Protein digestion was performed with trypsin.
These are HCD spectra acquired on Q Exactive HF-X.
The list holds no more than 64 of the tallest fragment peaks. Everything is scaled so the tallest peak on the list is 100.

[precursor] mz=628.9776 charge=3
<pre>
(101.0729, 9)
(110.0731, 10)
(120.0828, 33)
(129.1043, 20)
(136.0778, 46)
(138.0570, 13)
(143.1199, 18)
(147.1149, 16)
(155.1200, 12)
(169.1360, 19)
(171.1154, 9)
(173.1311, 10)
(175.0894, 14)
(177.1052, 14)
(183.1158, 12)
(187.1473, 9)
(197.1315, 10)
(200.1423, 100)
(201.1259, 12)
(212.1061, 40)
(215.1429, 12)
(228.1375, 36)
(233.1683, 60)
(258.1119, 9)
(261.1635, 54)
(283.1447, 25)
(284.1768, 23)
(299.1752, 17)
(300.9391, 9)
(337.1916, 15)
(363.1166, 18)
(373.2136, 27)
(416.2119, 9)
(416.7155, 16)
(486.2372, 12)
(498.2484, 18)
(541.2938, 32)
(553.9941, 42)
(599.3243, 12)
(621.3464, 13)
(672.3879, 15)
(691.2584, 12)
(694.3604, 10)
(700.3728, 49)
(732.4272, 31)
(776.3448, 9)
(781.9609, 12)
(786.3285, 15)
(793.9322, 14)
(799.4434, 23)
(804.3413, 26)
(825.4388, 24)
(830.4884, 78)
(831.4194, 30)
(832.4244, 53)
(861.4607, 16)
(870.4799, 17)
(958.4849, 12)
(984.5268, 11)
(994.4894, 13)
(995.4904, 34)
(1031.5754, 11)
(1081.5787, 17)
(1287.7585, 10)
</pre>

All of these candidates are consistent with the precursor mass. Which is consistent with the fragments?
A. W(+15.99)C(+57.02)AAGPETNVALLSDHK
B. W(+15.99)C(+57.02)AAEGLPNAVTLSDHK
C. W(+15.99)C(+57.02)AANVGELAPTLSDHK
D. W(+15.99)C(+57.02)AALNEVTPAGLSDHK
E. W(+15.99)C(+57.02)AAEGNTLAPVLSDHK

B
In terms of matched b and y ions, the counts are 5 for A, 13 for B, 6 for C, 5 for D and 6 for E.

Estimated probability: 0.90
Peak assignments: 147.1149 (y1 +K) | 284.1768 (y2 +H) | 486.2372 (y4 +SD) | 599.3243 (y5 +L) | 700.3728 (y6 +T) | 799.4434 (y7 +V) | 870.4799 (y8 +A) | 984.5268 (y9 +N) | 1081.5787 (y10 +P) | 541.2938 (y10 2+) | 363.1166 (b2 +W(+15.99)C(+57.02)) | 691.2584 (b6) | 804.3413 (b7 +L) | 129.1043 (y1-H2O) | 786.3285 (b7-H2O) | 175.0894 (a1) | 258.1119 (internal AEG) | 283.1447 (internal PNA) | 110.0731 (immonium H)